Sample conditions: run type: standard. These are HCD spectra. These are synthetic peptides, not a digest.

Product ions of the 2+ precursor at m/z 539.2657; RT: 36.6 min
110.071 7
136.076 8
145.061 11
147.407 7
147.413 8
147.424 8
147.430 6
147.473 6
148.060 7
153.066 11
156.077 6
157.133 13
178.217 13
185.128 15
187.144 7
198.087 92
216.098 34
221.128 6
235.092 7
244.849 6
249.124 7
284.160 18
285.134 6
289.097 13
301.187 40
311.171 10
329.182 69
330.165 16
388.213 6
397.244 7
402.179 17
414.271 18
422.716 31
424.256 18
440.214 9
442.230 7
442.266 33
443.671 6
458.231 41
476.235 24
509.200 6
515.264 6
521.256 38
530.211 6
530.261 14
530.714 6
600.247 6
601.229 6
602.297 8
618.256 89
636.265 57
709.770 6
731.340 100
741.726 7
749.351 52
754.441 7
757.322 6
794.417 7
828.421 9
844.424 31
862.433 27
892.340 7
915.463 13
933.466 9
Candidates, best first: {"GSALLC[Carbamidomethyl]QLSE": 0.99}
PTMs: carbamidomethylation on C6 | Elemental formula: C44H76N12O17S | Calculated mass: 1076.5172 Da | Precursor error: -0.3 ppm | Matched intensity: 71%
Peaks accounted for:
110.071 7 ?
136.076 8 ?
145.061 11 b2
147.407 7 ?
147.413 8 ?
147.424 8 ?
147.430 6 ?
147.473 6 ?
148.060 7 y1
153.066 11 ?
156.077 6 ?
157.133 13 internal AL-CO
178.217 13 ?
185.128 15 internal AL
187.144 7 ?
198.087 92 b3-H2O
216.098 34 b3
221.128 6 ?
235.092 7 y2
244.849 6 ?
249.124 7 ?
284.160 18 ?
285.134 6 ?
289.097 13 internal C[Carbamidomethyl]Q
301.187 40 a4
311.171 10 b4-H2O
329.182 69 b4
330.165 16 y3-H2O
388.213 6 ?
397.244 7 ?
402.179 17 internal LC[Carbamidomethyl]Q
414.271 18 a5
422.716 31 ?
424.256 18 b5-H2O
440.214 9 ?
442.230 7 ?
442.266 33 b5
443.671 6 ?
458.231 41 ?
476.235 24 y4
509.200 6 ?
515.264 6 internal LLC[Carbamidomethyl]Q
521.256 38 ?
530.211 6 ?
530.261 14 p-H2O++
530.714 6 ?
600.247 6 ?
601.229 6 ?
602.297 8 b6
618.256 89 y5-H2O
636.265 57 y5
709.770 6 ?
731.340 100 y6-H2O
741.726 7 ?
749.351 52 y6
754.441 7 ?
757.322 6 ?
794.417 7 ?
828.421 9 ?
844.424 31 y7-H2O
862.433 27 y7
892.340 7 ?
915.463 13 y8-H2O
933.466 9 y8